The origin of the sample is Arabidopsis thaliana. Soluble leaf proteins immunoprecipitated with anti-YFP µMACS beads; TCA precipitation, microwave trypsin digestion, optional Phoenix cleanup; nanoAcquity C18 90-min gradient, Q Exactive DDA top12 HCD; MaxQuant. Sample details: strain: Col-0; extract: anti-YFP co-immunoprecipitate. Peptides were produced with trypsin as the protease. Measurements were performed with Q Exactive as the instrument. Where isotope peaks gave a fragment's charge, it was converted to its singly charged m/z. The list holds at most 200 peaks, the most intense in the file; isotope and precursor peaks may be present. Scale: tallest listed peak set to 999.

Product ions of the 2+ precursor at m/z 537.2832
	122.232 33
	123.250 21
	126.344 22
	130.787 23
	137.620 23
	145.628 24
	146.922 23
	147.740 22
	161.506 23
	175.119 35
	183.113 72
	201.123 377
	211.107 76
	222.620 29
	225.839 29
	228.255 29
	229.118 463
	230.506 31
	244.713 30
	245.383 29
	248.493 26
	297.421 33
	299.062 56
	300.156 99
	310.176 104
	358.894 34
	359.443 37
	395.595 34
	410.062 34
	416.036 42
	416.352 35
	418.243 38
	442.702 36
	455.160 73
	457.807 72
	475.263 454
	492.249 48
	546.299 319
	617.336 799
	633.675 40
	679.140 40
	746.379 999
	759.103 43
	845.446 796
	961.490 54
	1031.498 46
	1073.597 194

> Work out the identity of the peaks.
  175.119 y1
  418.243 y4
  475.263 y5
  546.299 y6
  617.336 y7
  746.379 y8
  845.446 y9
  229.118 b2
  211.107 b2-18
  310.176 b3-18
  201.123 a2
  300.156 internal-VEA

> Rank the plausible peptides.
#1 EVVEAAGGSVR - confident, 99%

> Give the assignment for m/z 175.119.
The peak at m/z 175.119 is the ion y1, which here means the last residue (R), charge 1+.

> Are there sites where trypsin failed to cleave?
No missed sites.

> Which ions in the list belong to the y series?
y1, y4, y5, y6, y7, y8 and y9.

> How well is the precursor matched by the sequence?
A theoretical m/z of 537.2829 puts the error at +0.5 ppm.